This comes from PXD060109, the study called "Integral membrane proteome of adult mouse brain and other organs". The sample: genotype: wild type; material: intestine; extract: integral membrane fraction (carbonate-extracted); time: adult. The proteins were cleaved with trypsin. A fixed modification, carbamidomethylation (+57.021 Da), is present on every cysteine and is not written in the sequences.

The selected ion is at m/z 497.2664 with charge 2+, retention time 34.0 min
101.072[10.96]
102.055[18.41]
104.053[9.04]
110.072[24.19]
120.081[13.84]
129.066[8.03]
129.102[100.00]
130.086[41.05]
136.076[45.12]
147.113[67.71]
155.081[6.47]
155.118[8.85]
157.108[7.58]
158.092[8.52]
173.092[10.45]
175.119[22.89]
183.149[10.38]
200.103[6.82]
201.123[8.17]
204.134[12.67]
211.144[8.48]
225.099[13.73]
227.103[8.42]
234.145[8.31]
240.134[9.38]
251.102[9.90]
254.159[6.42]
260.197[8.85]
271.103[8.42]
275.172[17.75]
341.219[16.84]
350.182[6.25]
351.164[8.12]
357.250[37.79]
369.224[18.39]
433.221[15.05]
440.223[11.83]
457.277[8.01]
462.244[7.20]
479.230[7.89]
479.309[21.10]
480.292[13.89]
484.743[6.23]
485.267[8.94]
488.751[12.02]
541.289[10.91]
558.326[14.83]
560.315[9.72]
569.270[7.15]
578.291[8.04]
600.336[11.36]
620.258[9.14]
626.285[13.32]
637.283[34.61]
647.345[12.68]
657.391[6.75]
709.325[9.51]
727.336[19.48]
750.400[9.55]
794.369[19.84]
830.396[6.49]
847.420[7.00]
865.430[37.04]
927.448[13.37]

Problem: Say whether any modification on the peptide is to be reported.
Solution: The answer is no.

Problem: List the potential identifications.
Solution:
#1 KDETYPIK (99%)

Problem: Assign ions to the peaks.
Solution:
E immonium	102.055
y1-H2O	129.102
y1-NH3	130.086
Y immonium	136.076
y1	147.113
b2-NH3	227.103
y2	260.197
y3	357.250
y7(2+)	433.221
precursor-NH3(2+)	488.751
b5-NH3	620.258
b5	637.283
y6	750.400
b7-NH3	830.396
b7	847.420
y7	865.430